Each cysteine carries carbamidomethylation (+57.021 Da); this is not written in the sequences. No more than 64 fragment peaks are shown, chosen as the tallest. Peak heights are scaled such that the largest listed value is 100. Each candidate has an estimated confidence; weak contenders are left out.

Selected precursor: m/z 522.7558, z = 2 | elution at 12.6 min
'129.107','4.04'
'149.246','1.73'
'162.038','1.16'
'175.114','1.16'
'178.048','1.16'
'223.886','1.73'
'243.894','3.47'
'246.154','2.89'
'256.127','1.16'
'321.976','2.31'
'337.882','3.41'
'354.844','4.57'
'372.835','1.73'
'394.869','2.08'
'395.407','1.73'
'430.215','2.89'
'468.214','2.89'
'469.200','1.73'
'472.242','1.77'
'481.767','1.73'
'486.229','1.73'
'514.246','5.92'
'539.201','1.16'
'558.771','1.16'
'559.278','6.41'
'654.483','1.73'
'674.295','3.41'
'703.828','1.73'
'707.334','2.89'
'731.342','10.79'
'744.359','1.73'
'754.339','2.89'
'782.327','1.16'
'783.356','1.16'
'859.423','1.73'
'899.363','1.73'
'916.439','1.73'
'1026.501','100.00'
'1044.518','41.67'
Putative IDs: {"QGKGDSPEAR": "almost certain, 99%"}
PTMs: none
Formula: C41H69N15O17
Monoisotopic mass: 1043.4996 Da
Precursor mass error: -2.4 ppm
Explained intensity: 20%
Source protein: Vinculin (VCL, P18206)
Protein positions: 451-460
Taxon: Homo sapiens
Precursor neutral mass: 1043.497 Da
Order not shown by the fragments: P7-E8
Identified fragments:
175.114,y1
246.154,y2
430.215,y8 2+
468.214,b5-H2O
469.200,b5-NH3
472.242,y4
486.229,b5
514.246,prec-NH3 2+
559.278,y5
674.295,y6
731.342,y7
782.327,b8-NH3
859.423,y8
916.439,y9

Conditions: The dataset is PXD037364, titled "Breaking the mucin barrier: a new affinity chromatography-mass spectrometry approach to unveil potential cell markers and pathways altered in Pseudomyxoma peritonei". The study covers Homo sapiens and Trypanosoma cruzi cruzi. The digest was prepared with trypsin. Source instrument: TripleTOF 6600.